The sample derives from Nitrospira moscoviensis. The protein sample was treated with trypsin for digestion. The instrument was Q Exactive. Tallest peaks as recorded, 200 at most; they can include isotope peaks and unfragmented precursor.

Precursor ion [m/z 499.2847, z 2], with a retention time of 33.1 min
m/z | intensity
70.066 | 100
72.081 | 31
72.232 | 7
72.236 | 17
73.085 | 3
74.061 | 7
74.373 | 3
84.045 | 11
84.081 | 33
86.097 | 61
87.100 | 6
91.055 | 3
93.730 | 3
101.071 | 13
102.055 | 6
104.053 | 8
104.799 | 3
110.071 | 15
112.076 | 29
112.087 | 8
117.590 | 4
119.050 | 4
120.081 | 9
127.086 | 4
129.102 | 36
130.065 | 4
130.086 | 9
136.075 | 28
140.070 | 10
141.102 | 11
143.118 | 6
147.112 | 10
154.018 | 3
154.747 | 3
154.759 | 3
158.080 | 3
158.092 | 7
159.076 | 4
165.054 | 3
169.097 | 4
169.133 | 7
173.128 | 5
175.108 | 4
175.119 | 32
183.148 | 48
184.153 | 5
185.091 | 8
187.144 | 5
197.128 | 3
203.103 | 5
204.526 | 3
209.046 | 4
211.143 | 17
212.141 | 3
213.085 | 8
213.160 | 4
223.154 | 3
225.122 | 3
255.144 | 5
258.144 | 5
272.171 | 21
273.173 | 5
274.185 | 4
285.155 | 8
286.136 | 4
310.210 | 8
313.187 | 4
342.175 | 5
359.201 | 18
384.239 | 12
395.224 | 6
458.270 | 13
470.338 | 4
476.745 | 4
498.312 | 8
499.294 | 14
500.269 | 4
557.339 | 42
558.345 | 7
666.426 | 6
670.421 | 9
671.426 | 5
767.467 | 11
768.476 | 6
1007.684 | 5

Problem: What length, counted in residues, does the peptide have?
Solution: 9 residues in total.

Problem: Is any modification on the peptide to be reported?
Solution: No, nothing to report.

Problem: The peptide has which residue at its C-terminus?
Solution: Arginine, written R.

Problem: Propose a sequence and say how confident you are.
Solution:
  ETPIVVPSR | 95%

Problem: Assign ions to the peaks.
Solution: imm. P (70.07) | imm. V (72.08) | imm. V iso1 (73.09) | imm. T (74.06) | imm. E-18 (84.05) | imm. L/I (86.10) | imm. L/I iso1 (87.10) | a1 (102.06) | imm. R-17 (112.09) | y1-17 (158.09) | internal-VP-28 (169.13) | y1 (175.12) | internal-PI-28 (183.15) | internal-PI-28 iso1 (184.15) | internal-PS (185.09) | internal-VP (197.13) | a2 (203.10) | internal-PI (211.14) | b2-18 (213.09) | internal-IV (213.16) | internal-PIV (310.21) | y3-17 (342.18) | y3 (359.20) | y7^2+ (384.24) | y4 (458.27) | y5 (557.34) | y5 iso1 (558.35) | y6 (670.42) | y6 iso1 (671.43) | y7 (767.47) | y7 iso1 (768.48)

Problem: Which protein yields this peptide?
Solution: Metallo-beta-lactamase domain-containing protein (NITMOv2_4524, A0A0K2GIW5), residues 283 to 291.